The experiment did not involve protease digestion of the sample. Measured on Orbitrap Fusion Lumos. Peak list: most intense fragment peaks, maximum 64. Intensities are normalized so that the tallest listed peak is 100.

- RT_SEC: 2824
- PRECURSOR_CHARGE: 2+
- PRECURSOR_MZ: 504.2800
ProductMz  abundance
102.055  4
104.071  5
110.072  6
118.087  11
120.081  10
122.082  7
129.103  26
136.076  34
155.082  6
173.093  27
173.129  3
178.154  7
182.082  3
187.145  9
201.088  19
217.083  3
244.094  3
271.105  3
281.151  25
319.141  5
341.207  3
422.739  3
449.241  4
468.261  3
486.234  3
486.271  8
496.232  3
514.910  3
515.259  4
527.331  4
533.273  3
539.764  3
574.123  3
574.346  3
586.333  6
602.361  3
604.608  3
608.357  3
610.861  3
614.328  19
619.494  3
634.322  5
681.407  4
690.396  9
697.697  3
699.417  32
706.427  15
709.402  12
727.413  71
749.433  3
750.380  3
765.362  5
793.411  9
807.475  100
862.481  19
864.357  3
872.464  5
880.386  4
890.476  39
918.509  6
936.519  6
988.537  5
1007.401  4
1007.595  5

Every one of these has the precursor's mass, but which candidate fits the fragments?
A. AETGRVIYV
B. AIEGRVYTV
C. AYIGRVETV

A, sequence AETGRVIYV. The b and y ion matches total 10 for A, 3 for B and 3 for C.

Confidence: 99%
Fragment assignments: 807.475 [y7]; 727.413 [b7]; 890.476 [b8]; 136.076 [immonium Y]; 699.417 [a7]; 173.093 [a2]; 281.151 [y2]; 201.088 [b2]; 614.328 [b6]; 862.481 [a8]; 706.427 [y6]; 709.402 [b7-H2O]; 118.087 [y1]; 936.519 [y8]; 918.509 [y8-H2O]; 586.333 [a6]; 872.464 [b8-H2O]; 102.055 [immonium E]; 515.259 [b5]